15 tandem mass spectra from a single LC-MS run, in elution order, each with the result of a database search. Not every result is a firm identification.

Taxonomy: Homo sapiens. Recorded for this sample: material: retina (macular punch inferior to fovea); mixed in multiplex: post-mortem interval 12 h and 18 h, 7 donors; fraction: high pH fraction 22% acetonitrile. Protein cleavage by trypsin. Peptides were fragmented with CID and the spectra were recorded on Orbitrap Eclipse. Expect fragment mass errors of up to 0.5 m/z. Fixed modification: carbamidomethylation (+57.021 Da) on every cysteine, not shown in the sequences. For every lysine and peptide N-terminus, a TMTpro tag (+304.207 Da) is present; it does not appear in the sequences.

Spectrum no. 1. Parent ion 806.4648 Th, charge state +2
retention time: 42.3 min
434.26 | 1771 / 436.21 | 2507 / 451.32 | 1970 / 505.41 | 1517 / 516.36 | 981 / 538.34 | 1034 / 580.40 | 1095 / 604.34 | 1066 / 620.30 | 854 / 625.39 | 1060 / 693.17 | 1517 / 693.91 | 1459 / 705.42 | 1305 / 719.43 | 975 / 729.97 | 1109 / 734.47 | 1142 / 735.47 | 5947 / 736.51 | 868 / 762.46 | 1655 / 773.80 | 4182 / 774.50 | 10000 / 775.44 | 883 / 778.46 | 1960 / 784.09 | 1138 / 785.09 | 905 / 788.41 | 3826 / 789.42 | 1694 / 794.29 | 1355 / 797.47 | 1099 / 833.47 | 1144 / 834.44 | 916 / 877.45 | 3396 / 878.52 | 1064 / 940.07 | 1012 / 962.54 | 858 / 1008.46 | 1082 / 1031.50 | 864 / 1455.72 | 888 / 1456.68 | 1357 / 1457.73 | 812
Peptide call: EAVTGN[+0.9840]GIGGK (confidence 98%)
Modified residues: deamidation on N6 | Monoisotopic mass: 1610.9125 Da | Intensity explained: 36% | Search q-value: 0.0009
Ions assigned: 434.26 b1 | 451.32 y1 | 505.41 b2 | 604.34 b3 | 705.42 b4 | 734.47 a5 | 735.47 y5 | 736.51 y5 13C | 762.46 b5 | 797.47 p-18(2+) | 833.47 y6-17 | 877.45 b6 | 878.52 b6 13C | 1008.46 y8

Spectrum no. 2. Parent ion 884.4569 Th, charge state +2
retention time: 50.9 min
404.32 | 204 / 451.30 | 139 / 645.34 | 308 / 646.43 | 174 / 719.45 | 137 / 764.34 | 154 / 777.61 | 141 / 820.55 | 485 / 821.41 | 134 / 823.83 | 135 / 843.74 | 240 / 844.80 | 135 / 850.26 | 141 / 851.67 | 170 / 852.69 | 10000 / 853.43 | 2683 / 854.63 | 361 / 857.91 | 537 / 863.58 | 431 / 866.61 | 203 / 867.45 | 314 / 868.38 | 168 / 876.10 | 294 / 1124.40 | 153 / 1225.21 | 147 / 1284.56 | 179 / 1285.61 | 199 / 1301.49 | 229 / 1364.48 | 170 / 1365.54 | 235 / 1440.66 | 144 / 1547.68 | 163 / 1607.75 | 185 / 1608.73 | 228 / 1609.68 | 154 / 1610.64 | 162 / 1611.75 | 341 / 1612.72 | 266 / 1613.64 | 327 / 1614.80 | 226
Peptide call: VSSGEM[+15.9949]MVGGLAPGR (confidence 25%); VSSGEMM[+15.9949]VGGLAPGR (confidence 5%)
Ions assigned, taking the likeliest candidate: 404.32 b1

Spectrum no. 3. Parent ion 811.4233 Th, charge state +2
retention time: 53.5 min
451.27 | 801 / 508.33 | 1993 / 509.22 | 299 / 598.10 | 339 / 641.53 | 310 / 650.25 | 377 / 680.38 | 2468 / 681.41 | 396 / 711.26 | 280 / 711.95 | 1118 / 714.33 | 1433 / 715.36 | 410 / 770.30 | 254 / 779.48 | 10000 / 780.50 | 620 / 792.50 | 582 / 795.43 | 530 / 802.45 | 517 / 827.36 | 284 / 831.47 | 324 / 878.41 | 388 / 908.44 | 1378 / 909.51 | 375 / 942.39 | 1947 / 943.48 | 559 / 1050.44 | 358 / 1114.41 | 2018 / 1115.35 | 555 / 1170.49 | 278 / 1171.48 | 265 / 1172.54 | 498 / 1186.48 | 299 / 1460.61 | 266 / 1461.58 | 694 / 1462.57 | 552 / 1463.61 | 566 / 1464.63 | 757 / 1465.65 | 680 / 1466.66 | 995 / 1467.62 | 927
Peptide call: M[+15.9949]FDLN[+0.9840]GDGK (confidence 99%)
Modified residues: oxidation on M1 and deamidation on N5 | Monoisotopic mass: 1620.8315 Da | Intensity explained: 44% | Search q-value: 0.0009
Ions assigned: 451.27 y1 | 508.33 y2 | 509.22 y2 13C | 680.38 y4 | 681.41 y4 13C | 714.33 b3 | 715.36 b3 13C | 795.43 y5 | 802.45 p-18(2+) | 827.36 b4 | 908.44 y6 | 909.51 y6 13C | 942.39 b5 | 943.48 b5 13C | 1114.41 b7 | 1115.35 b7 13C | 1170.49 y8 | 1171.48 b8

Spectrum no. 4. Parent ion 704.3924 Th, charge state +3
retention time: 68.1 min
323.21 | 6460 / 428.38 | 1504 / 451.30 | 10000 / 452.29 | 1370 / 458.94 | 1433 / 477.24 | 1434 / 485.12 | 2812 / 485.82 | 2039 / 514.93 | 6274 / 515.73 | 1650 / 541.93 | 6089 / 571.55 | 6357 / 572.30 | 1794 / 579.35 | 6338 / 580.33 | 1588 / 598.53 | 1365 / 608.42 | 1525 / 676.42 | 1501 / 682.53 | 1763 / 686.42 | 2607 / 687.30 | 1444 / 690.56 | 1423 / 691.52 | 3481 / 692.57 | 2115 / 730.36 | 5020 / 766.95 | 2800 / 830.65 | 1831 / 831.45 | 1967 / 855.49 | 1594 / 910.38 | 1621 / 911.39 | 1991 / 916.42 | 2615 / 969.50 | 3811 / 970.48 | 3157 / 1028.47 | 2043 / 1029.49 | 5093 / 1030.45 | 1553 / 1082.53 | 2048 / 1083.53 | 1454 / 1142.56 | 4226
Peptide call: GDGPVQ[+0.9840]GIINFEQK (confidence 90%)
Modified residues: deamidation on Q6 | Monoisotopic mass: 2110.1556 Da | Intensity explained: 62% | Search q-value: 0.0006
Ions assigned: 428.38 y4(2+) | 451.30 y1 | 452.29 y1 13C | 458.94 b7(2+) | 477.24 b2 | 541.93 y6(2+) | 571.55 b9(2+) | 579.35 y2 | 580.33 y2 13C | 598.53 y7(2+) | 682.53 y9-18(2+) | 691.52 y9(2+) | 730.36 b5 | 766.95 b12(2+) | 855.49 y4 | 916.42 b7 | 969.50 y5 | 1029.49 b8 | 1030.45 b8 13C | 1082.53 y6 | 1083.53 y6 13C | 1142.56 b9

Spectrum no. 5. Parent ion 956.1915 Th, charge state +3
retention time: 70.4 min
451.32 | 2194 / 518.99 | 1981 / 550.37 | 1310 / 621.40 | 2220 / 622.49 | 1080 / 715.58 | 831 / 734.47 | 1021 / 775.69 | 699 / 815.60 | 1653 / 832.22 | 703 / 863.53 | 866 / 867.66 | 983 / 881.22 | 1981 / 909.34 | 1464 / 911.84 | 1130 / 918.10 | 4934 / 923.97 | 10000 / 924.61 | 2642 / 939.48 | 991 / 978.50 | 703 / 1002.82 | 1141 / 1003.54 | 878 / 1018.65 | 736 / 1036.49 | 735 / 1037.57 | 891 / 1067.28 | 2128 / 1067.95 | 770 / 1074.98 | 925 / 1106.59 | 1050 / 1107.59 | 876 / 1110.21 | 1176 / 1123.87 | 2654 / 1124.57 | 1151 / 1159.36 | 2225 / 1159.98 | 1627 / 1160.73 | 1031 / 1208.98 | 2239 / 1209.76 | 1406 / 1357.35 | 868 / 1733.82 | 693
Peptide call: KETS[+79.9663]PESSLIQDEIAVK (confidence 60%); KETSPESS[+79.9663]LIQDEIAVK (confidence 15%); KETSPES[+79.9663]SLIQDEIAVK (confidence 10%); KET[+79.9663]SPESSLIQDEIAVK (confidence 5%)
Ions assigned, taking the likeliest candidate: 451.32 y1 | 518.99 b4-98(2+) | 550.37 y2 | 621.40 y3 | 622.49 y3 13C | 734.47 y4 | 775.69 b9-98(2+) | 815.60 b9-18(2+) | 832.22 b10-98(2+) | 863.53 y5 | 881.22 b10(2+) | 923.97 p-98(3+) | 978.50 y6 | 1002.82 b12(2+) | 1036.49 b4-98 | 1067.28 b13(2+) | 1074.98 b14-98(2+) | 1106.59 y7 | 1107.59 y7 13C | 1110.21 b15-98(2+) | 1123.87 b14(2+) | 1159.36 b15(2+) | 1159.98 b16-98(2+) | 1208.98 b16(2+)

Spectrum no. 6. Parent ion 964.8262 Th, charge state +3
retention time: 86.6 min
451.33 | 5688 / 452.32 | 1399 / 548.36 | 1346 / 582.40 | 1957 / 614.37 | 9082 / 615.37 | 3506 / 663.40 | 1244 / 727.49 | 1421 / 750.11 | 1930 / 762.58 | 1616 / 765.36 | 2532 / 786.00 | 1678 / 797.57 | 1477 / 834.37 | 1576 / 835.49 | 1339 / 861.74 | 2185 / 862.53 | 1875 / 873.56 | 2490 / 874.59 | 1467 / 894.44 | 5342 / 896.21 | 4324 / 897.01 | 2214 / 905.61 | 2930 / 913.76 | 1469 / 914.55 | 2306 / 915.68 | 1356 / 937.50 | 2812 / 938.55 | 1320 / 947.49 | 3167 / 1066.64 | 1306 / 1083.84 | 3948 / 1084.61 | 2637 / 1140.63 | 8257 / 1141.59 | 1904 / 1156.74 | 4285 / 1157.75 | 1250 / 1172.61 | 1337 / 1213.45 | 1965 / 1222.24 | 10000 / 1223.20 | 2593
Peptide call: TWELANN[+0.9840]MQEAQSIDEIYK (confidence 45%); TWELAN[+0.9840]NMQEAQSIDEIYK (confidence 20%); TWELANNMQ[+0.9840]EAQSIDEIYK (confidence 10%)
Ions assigned, taking the likeliest candidate: 451.33 y1 | 452.32 y1 13C | 614.37 y2 | 615.37 y2 13C | 727.49 y3 | 797.57 b11(2+) | 834.37 b4 | 861.74 b12(2+) | 896.21 b13-18(2+) | 905.61 b5 | 937.50 y13(2+) | 1066.64 y6-18 | 1083.84 b16(2+)

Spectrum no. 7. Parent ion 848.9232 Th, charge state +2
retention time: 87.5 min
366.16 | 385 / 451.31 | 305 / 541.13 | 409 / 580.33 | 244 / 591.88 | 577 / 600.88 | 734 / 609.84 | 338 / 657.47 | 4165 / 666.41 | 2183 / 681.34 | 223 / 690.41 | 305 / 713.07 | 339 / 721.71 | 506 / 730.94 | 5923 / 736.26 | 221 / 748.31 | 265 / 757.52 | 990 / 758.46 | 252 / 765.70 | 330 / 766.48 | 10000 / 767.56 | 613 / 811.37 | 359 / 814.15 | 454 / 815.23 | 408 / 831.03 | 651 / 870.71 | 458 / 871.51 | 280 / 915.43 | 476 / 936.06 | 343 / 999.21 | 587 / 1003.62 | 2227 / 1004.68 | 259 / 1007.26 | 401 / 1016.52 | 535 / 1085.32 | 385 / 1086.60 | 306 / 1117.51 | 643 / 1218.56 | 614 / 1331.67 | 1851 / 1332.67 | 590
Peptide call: FAGGDYTTTIEAF (confidence 90%)
Modified residues: only the fixed ones | Monoisotopic mass: 1695.8317 Da | Intensity explained: 11% | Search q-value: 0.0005 | Cleavage: one end was not made by the enzyme
Ions assigned: 366.16 y3 | 681.34 y6 | 915.43 b6 | 1016.52 b7 | 1218.56 b9 | 1331.67 b10 | 1332.67 b10 13C

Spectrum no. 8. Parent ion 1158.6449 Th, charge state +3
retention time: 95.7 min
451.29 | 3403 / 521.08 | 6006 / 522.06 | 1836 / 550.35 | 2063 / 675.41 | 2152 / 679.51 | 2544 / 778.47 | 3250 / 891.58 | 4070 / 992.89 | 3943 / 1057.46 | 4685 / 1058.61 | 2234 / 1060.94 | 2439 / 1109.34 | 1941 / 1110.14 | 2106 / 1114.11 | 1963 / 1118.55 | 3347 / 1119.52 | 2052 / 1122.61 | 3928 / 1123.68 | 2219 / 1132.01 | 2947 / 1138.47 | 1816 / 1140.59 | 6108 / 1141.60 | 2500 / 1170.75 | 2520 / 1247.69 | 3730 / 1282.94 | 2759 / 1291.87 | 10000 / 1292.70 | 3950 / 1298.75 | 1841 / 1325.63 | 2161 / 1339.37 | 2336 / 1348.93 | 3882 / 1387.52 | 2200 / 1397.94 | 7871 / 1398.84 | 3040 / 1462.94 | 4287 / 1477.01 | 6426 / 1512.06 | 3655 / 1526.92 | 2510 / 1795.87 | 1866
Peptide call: QNQPTAIIQVEDQNTGAIENIIVEVK as its M+1 isotope (confidence 85%); QNQPTAIIQVEDQN[+0.9840]TGAIENIIVEVK (confidence 10%)
Modified residues: only the fixed ones | Monoisotopic mass: 3471.9070 Da | Intensity explained: 51% | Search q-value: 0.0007
Ions assigned, taking the likeliest candidate: 451.29 y1 | 550.35 y2 | 675.41 b3 | 679.51 y3 | 778.47 y4 | 891.58 y5 | 992.89 b15(2+) | 1057.46 b7 or b17(2+) | 1118.55 y7 | 1119.52 y7 13C | 1170.75 b8 | 1247.69 y8 | 1282.94 b21-18(2+) | 1291.87 b21(2+) | 1298.75 b9 | 1339.37 b22-18(2+) | 1397.94 b23(2+) or b10 | 1512.06 b25(2+) | 1526.92 b11

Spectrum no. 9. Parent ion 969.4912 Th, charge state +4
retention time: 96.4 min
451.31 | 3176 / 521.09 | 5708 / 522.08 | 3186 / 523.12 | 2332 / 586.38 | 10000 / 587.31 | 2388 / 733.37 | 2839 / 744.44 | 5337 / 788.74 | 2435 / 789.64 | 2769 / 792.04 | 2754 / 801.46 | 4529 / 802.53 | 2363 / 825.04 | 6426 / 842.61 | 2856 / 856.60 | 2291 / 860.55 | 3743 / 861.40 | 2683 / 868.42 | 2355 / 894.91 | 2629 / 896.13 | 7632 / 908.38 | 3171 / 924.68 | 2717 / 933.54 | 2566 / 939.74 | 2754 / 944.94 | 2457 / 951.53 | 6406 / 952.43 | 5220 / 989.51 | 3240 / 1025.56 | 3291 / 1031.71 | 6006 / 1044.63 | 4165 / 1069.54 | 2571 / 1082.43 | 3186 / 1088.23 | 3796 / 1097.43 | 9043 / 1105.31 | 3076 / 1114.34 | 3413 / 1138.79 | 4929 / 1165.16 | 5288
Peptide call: NWQGAQSTQDEVAASAILTAQLDEELGGTPVQSR (confidence 60%)
Ions assigned: 586.38 y5 | 587.31 y5 13C | 733.37 b3 | 744.44 y7 | 801.46 y8 | 802.53 y8 13C | 989.51 b6 | 1031.71 b17(2+) | 1069.54 y21-18(2+) | 1088.23 b18(2+) | 1114.34 y22(2+) | 1138.79 b19(2+) | 1165.16 b20-18(2+)

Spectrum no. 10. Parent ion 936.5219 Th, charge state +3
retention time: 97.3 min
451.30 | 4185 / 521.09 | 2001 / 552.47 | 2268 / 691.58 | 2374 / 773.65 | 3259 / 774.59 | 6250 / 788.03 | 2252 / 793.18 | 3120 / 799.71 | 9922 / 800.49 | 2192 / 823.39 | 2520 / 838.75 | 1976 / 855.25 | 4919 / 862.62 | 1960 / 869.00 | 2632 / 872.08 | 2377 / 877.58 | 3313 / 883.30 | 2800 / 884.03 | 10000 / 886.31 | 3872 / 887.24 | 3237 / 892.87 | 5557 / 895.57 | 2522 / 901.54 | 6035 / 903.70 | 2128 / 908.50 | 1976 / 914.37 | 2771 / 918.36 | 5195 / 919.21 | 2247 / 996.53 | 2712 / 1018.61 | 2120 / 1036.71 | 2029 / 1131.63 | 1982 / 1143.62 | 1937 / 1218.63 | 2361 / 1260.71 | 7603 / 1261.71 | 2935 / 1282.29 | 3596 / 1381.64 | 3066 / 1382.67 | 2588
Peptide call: VSVAIEDLEPEN[+0.9840]GILELETK (confidence 65%); VSVAIEDLEPENGILELETK as its M+1 isotope (confidence 15%)
Ions assigned, taking the likeliest candidate: 451.30 y1 | 552.47 y2 | 774.59 y11(2+) or b5 | 838.75 y12(2+) | 877.58 b14-18(2+) | 886.31 b14(2+) | 895.57 y13(2+) | 903.70 b6 | 1018.61 b7 | 1036.71 y6 | 1131.63 b8 | 1260.71 b9 | 1261.71 b9 13C

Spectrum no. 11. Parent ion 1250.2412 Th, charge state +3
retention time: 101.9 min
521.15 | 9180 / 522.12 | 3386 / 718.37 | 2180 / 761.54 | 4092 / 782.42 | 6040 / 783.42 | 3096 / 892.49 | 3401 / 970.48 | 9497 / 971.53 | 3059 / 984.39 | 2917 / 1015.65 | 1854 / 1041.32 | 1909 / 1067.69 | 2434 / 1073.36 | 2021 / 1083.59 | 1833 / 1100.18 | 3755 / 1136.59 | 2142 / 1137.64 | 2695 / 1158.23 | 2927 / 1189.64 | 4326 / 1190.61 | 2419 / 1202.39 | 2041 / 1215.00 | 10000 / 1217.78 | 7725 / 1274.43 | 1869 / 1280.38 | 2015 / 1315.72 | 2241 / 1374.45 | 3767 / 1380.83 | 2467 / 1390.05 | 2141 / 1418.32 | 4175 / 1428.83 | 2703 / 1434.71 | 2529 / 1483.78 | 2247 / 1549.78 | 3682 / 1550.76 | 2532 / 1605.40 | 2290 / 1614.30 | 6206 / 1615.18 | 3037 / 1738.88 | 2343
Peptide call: DLPDFPSINMDPAGLDDEDDTSIGMPSLM[+15.9949]YR as its M+1 isotope (confidence 75%); DLPDFPSINMDPAGLDDEDDTSIGMP[+15.9949]SLMYR as its M+1 isotope (confidence 15%)
Ions assigned, taking the likeliest candidate: 782.42 y6 | 783.42 y6 13C | 892.49 b5 | 970.48 y8 | 971.53 y8 13C | 1083.59 y9 | 1100.18 y20(2+) | 1189.64 b8 | 1190.61 b8 13C | 1280.38 y23(2+) | 1380.83 b23-18(2+) | 1390.05 b23(2+) | 1418.32 b24(2+) | 1428.83 y26(2+) | 1434.71 b10 | 1483.78 b25(2+) | 1549.78 b11 | 1550.76 b11 13C

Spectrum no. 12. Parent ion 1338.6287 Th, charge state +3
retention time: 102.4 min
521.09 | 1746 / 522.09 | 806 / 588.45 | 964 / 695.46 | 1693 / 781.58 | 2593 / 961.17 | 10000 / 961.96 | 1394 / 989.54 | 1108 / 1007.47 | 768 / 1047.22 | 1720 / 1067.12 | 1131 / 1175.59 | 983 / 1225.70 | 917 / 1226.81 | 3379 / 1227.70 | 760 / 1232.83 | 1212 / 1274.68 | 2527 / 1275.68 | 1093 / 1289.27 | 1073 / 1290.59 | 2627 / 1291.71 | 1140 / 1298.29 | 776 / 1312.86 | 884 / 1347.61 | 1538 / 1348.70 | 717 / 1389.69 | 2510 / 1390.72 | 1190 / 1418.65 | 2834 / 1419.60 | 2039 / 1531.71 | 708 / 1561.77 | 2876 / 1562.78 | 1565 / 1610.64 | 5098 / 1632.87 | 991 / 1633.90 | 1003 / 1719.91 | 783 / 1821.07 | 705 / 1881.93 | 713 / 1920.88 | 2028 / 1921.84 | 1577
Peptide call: VGDEFHWVN[+0.9840]GDPFDPDTFTIAGPGECVFVEPTR as its M+1 isotope (confidence 90%)
Modified residues: deamidation on N9 | Monoisotopic mass: 4011.8586 Da | Intensity explained: 80%
Ions assigned: 588.45 b7(2+) | 695.46 b9(2+) | 781.58 b11(2+) | 961.17 b14(2+) | 989.54 b6 or y8-18 | 1007.47 y8 | 1047.22 y19(2+) | 1067.12 b16(2+) | 1175.59 b7 | 1226.81 y22(2+) | 1232.83 b19-18(2+) | 1274.68 b8 | 1275.68 b8 13C | 1289.27 b20-18(2+) | 1290.59 y11 | 1291.71 y11 13C | 1298.29 b20(2+) | 1312.86 y24(2+) | 1347.61 y12 | 1348.70 y12 13C | 1389.69 b9 | 1390.72 b9 13C | 1418.65 y13 | 1531.71 y14 | 1561.77 b11 | 1562.78 b11 13C | 1632.87 y15 | 1633.90 y15 13C | 1821.07 b30(2+) | 1920.88 b14 | 1921.84 b14 13C

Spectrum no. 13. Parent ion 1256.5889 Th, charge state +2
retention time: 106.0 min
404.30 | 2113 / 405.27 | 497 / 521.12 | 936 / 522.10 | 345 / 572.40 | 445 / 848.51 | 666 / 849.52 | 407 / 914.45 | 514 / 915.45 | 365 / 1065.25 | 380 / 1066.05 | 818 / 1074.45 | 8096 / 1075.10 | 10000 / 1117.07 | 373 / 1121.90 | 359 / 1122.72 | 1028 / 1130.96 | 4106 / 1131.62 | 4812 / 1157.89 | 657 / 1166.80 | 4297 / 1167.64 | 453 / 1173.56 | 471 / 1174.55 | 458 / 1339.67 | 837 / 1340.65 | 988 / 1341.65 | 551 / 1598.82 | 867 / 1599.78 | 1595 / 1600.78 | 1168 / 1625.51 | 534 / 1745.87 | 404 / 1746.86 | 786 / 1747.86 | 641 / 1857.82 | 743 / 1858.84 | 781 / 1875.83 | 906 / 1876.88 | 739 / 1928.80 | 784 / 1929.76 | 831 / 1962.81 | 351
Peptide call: VPAFEGDDGFCVFESNAIAY (confidence 90%)
Modified residues: only the fixed ones | Monoisotopic mass: 2511.1589 Da | Intensity explained: 16% | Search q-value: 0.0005 | Cleavage: one end was not made by the enzyme
Ions assigned: 404.30 b1 | 405.27 b1 13C | 572.40 b3 | 848.51 b5 | 849.52 b5 13C | 914.45 y8 | 915.45 y8 13C | 1173.56 y10 | 1339.67 b10 | 1598.82 b12 | 1745.87 b13 | 1857.82 b14-17 | 1858.84 b14-17 13C

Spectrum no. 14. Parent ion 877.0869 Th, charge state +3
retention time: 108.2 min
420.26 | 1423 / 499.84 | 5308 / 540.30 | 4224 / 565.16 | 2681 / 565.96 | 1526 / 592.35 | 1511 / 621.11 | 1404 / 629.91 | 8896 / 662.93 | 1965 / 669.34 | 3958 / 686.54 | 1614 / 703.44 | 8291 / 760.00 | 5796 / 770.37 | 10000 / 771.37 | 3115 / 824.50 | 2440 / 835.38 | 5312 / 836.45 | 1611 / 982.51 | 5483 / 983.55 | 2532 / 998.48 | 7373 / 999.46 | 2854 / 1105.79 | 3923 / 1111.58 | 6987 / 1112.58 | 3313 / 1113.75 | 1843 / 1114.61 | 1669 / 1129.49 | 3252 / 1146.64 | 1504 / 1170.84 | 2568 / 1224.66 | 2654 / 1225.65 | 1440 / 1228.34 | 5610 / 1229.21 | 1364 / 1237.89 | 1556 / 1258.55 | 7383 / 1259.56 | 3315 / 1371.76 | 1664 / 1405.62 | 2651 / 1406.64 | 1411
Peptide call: N[+0.9840]GDENYMEFLEVLTEHLDR (confidence 95%)
Modified residues: deamidation on N1 | Monoisotopic mass: 2628.2338 Da | Intensity explained: 89% | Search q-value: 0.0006
Ions assigned: 420.26 b1 | 499.84 b6(2+) | 540.30 y4 | 592.35 b3 | 629.91 b8(2+) | 669.34 y5 | 686.54 y11(2+) | 703.44 b9(2+) | 760.00 b10(2+) | 770.37 y6 | 771.37 y6 13C | 824.50 b11(2+) | 835.38 b5 | 836.45 b5 13C | 982.51 y8 | 983.55 y8 13C | 998.48 b6 | 999.46 b6 13C | 1105.79 y18(2+) | 1111.58 y9 | 1112.58 y9 13C | 1129.49 b7 | 1170.84 b17(2+) | 1224.66 y10 | 1225.65 y10 13C | 1228.34 b18(2+) | 1258.55 b8 | 1259.56 b8 13C | 1371.76 y11 | 1405.62 b9 | 1406.64 b9 13C

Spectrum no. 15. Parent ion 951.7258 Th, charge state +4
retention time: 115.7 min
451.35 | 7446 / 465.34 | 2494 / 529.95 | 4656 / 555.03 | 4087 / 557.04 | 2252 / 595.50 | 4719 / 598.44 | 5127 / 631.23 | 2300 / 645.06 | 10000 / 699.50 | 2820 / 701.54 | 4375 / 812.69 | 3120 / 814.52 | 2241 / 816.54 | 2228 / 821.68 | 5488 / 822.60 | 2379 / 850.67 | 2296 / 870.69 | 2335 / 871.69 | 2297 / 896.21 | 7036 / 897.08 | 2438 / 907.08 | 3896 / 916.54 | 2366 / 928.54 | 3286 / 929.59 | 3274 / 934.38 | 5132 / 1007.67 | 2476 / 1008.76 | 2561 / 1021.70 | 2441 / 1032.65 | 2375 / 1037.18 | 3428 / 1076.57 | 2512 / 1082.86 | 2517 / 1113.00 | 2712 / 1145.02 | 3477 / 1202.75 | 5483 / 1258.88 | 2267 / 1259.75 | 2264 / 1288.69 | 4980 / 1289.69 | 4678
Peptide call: SPEEVTELVLDNCLCVN[+0.9840]GEIEGLNDTFK (confidence 60%); SPEEVTELVLDN[+0.9840]CLCVNGEIEGLNDTFK (confidence 15%); SPEEVTELVLDNCLCVNGEIEGLN[+0.9840]DTFK (confidence 10%)
Ions assigned, taking the likeliest candidate: 451.35 y1 | 598.44 y2 | 699.50 y3 | 814.52 y4 | 821.68 y12(2+) | 928.54 y5 | 1007.67 y15(2+) | 1032.65 b15(2+) | 1076.57 b7 | 1145.02 y17(2+) | 1258.88 y19(2+) | 1288.69 b9 | 1289.69 b9 13C